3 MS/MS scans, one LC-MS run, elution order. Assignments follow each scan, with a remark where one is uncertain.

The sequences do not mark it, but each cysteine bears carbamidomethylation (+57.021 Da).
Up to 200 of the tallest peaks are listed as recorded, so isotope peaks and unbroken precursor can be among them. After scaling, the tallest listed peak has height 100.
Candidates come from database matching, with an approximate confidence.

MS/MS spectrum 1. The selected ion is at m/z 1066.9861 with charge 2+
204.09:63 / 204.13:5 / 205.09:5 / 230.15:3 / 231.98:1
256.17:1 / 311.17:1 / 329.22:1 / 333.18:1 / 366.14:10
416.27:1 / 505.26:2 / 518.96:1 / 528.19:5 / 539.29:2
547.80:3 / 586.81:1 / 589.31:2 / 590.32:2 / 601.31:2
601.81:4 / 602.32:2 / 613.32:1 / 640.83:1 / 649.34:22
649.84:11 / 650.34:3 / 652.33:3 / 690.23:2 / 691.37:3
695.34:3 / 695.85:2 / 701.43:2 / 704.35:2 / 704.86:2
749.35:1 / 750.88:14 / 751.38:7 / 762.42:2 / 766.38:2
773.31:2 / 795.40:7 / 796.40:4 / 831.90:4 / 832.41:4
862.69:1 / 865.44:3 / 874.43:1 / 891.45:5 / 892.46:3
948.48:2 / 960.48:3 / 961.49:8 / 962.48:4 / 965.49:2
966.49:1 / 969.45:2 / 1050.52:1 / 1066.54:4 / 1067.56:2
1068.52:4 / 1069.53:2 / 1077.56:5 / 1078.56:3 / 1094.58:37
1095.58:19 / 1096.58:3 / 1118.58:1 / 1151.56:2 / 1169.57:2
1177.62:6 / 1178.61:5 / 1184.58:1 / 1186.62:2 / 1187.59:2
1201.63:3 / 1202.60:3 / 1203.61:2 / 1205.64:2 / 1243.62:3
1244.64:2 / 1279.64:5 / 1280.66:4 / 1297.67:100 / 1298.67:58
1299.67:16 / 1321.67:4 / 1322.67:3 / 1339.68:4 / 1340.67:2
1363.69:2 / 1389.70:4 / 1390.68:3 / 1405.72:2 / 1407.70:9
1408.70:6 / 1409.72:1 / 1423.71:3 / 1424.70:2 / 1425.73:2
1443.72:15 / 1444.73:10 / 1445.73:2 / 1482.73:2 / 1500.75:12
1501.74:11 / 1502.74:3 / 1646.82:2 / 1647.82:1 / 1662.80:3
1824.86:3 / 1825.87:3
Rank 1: TKVN[Glycan:HexNAc2Hex3Fuc1]FTAEGK (prob. 90%)
Theoretical neutral mass: 2131.9519 Da
Error: +2.7 ppm
Intensity explained: 71%
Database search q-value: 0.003
Measured neutral mass: 2131.958 Da
Residues whose order the peaks leave open: T1-K2
Matched peaks:
mz,ion
204.09,oxonium HexNAc
204.13,y2
205.09,oxonium HexNAc M+1
230.15,b2
329.22,b3
333.18,y3
366.14,oxonium HexHexNAc
505.26,y5
528.19,oxonium Hex2HexNAc
547.80,Y0++
590.32,b5
649.34,Y1++
649.84,Y1++ M+1
650.34,Y1++ M+2
652.33,y6
691.37,b6
749.35,y7-NH3
750.88,Y2++
751.38,Y2++ M+1
762.42,b7
766.38,y7
831.90,Y3++
832.41,Y3++ M+1
865.44,y8
874.43,b8-NH3
891.45,b8
892.46,b8 M+1
948.48,b9
1094.58,Y0
1095.58,Y0 M+1
1096.58,Y0 M+2
1297.67,Y1
1298.67,Y1 M+1
1299.67,Y1 M+2
1443.72,Y1+Fuc
1444.73,Y1+Fuc M+1
1445.73,Y1+Fuc M+2
1500.75,Y2
1646.82,Y2+Fuc
1647.82,Y2+Fuc M+1
1662.80,Y3
1824.86,Y4
1825.87,Y4 M+1

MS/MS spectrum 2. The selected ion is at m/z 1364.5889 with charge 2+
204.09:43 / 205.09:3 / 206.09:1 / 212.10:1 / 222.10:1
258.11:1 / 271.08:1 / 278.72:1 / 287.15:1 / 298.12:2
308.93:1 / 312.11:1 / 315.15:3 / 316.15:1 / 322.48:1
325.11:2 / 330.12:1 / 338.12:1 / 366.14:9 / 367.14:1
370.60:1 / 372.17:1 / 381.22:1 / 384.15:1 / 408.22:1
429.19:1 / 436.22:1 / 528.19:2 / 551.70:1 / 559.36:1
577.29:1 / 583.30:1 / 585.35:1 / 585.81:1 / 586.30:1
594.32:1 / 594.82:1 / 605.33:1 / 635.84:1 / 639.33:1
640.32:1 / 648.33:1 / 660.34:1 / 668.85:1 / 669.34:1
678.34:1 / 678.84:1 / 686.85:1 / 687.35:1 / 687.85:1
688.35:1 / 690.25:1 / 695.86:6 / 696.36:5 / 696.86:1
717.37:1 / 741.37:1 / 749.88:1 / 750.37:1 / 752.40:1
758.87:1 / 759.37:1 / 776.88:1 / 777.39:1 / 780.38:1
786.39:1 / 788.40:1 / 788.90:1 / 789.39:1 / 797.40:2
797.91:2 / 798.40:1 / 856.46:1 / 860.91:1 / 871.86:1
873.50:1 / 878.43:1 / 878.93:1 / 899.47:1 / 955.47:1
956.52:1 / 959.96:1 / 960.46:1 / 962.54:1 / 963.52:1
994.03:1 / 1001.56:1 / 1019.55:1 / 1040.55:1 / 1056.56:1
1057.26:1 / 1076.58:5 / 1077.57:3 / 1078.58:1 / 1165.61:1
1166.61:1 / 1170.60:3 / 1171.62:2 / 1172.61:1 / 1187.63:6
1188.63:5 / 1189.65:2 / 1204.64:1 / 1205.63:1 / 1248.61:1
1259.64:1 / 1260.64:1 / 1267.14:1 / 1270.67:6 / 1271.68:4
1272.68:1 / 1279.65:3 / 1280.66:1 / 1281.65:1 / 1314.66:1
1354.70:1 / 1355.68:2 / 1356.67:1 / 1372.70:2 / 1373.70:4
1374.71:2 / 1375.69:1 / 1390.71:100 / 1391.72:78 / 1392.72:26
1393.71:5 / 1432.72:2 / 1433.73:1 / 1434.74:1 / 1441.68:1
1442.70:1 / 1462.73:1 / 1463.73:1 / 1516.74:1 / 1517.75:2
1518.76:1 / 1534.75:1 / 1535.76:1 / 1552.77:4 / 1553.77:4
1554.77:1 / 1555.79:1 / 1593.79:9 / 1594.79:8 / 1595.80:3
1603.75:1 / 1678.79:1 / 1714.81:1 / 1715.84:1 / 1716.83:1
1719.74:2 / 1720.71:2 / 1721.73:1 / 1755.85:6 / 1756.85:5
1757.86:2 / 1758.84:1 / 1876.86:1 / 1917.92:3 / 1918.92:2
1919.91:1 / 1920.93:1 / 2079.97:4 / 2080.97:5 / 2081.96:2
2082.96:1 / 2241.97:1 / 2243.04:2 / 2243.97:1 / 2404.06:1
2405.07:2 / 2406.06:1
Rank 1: unknown
Measured neutral mass: 2727.163 Da

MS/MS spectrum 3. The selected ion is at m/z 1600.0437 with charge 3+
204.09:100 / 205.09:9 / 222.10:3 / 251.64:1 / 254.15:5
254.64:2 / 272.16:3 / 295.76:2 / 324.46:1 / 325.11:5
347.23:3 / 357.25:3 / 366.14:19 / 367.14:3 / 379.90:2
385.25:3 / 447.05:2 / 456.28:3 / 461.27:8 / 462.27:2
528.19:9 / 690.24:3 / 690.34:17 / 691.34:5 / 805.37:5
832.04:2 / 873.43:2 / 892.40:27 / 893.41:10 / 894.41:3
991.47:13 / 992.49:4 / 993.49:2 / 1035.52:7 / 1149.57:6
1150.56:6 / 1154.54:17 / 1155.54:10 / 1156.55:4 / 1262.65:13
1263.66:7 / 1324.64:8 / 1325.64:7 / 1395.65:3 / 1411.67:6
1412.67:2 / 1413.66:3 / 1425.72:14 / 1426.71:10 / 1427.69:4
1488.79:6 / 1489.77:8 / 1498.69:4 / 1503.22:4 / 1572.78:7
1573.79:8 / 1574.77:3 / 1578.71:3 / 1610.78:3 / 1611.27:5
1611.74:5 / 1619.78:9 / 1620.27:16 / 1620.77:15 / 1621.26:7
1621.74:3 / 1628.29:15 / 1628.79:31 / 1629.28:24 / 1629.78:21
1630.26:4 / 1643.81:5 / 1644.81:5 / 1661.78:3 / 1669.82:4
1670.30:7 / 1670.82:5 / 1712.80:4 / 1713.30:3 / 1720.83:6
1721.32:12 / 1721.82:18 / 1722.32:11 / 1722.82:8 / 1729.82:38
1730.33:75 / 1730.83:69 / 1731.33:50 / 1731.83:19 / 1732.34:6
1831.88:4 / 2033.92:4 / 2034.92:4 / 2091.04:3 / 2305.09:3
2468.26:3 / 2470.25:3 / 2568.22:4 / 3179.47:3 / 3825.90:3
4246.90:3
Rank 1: ASLIAVDNNHNIYFANSSGLYVSDNDNSIK with an N-glycan of about 1541 Da, composition not settled, taking the precursor as the M+2 isotope peak (prob. 90%)
Measured neutral mass: 4797.109 Da
Matched peaks:
mz,ion
204.09,oxonium HexNAc
205.09,oxonium HexNAc M+1
254.15,b3-H2O
272.16,b3
347.23,y3
357.25,a4
366.14,oxonium HexHexNAc
367.14,oxonium HexHexNAc M+1
385.25,b4
456.28,b5
461.27,y4
462.27,y4 M+1
528.19,oxonium Hex2HexNAc
690.34,y6
691.34,y6 M+1
805.37,y7
892.40,y8
893.41,y8 M+1
894.41,y8 M+2
991.47,y9
1035.52,b10
1149.57,b11
1150.56,b11 M+1
1154.54,y10
1155.54,y10 M+1
1156.55,y10 M+2
1262.65,b12
1263.66,b12 M+1
1324.64,y12
1325.64,y12 M+1
1411.67,y13
1412.67,y13 M+1
1413.66,y13 M+2
1425.72,b13
1498.69,y14
1572.78,b14
1573.79,b14 M+1
1628.29,Y0++
1628.79,Y0++ M+1
1629.28,Y0++ M+2
1629.78,Y0++ M+3
1643.81,b15
1644.81,b15 M+1
1729.82,Y1++
1730.33,Y1++ M+1
1730.83,Y1++ M+2
1731.33,Y1++ M+3

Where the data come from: In terms of species, the sample is from Galleria mellonella. Saliva diluted in Tris-Cl/NaCl/DTT/glycerol buffer; tryptic peptides separated on Easy-nLC 1000 with PepMap C18 (15 cm), 60 min gradient; Q Exactive HF, data-dependent top-15 HCD, positive mode; Sequest/Proteome Discoverer search. Experimental condition: material: saliva; time: larva; medium: beeswax. The digest was prepared with trypsin. MS used: Q Exactive HF.